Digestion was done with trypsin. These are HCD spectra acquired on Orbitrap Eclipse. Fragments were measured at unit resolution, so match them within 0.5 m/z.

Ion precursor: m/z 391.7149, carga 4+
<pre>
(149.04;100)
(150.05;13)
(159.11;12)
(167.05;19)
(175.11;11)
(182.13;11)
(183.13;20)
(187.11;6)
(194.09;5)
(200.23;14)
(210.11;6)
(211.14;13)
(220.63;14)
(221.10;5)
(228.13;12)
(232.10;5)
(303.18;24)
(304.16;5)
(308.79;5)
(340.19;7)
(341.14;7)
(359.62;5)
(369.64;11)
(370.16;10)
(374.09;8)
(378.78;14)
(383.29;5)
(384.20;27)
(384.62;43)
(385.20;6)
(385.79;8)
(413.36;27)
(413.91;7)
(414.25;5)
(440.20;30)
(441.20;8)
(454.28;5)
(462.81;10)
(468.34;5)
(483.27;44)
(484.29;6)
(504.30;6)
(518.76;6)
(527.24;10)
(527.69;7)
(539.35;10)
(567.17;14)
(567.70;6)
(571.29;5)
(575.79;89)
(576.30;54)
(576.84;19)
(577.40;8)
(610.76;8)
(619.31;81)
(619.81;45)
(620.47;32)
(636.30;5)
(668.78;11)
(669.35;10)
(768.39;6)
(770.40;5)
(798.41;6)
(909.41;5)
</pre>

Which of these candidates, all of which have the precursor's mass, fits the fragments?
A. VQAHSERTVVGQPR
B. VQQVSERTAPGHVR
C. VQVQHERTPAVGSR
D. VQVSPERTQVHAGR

Option D.

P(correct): 99%
Interpreted peaks:
m/z 175.11: y1
m/z 200.23: a2
m/z 210.11: b2-H2O
m/z 211.14: b2-NH3
m/z 220.63: y4 2+
m/z 228.13: b2
m/z 232.10: y2
m/z 303.18: y3
m/z 384.62: y7 2+
m/z 413.36: y11 3+
m/z 440.20: y4
m/z 441.20: y4 M+1
m/z 462.81: y8 2+
m/z 527.24: y9 2+
m/z 539.35: y5
m/z 575.79: y10 2+
m/z 619.31: y11 2+
m/z 668.78: y12 2+
m/z 768.39: y7